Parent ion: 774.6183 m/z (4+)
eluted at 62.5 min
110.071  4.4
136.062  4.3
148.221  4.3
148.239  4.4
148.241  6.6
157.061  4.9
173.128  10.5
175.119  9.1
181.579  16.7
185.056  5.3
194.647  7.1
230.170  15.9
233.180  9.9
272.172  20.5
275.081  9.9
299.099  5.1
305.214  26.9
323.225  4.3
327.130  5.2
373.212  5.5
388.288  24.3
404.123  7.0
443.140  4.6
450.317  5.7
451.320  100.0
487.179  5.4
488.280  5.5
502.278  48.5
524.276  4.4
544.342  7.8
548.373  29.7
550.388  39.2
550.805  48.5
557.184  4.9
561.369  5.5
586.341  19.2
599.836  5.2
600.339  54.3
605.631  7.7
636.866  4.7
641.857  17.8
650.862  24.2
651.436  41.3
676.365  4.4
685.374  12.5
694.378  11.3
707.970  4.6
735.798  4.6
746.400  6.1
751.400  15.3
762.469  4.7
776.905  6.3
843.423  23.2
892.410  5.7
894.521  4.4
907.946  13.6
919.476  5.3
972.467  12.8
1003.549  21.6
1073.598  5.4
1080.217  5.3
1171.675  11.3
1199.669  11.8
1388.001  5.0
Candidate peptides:
1. [+304.2071]-RPTETNPVTSNS[+79.9663]DEEC[+57.0215]NETVK[+304.2071] (75%)
2. [+304.2071]-RPTETNPVTS[+79.9663]NSDEEC[+57.0215]NETVK[+304.2071] (15%)
3. [+304.2071]-RPTETNPVT[+79.9663]SNSDEEC[+57.0215]NETVK[+304.2071] (10%)
Taxon: Homo sapiens | Precursor neutral mass: 3094.444 Da
Peak assignments, assuming the first: 451.320 y(1) | 550.388 y(2) | 651.436 y(3) | 894.521 y(5) | 1003.549 b(6) | 502.278 b(6)²⁺ | 550.805 b(7)²⁺ | 1199.669 b(8) | 600.339 b(8)²⁺ | 650.862 b(9)²⁺ | 694.378 b(10)²⁺ | 751.400 b(11)²⁺ | 892.410 b(13)²⁺ | 762.469 y(4)-H2O | 641.857 b(9)-H2O²⁺ | 685.374 b(10)-H2O²⁺ | 843.423 b(13)-H3PO4²⁺ | 907.946 b(14)-H3PO4²⁺ | 972.467 b(15)-H3PO4²⁺ | 1171.675 a(8) | 275.081 int C[+57.0215]N | 404.123 int EC[+57.0215]N | 305.214 intact tag

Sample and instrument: The biological material was derived from Homo sapiens. Recorded for this sample: material: cortical organoids. Protease used: trypsin. Note that the data were acquired on Orbitrap Fusion Lumos with HCD fragmentation.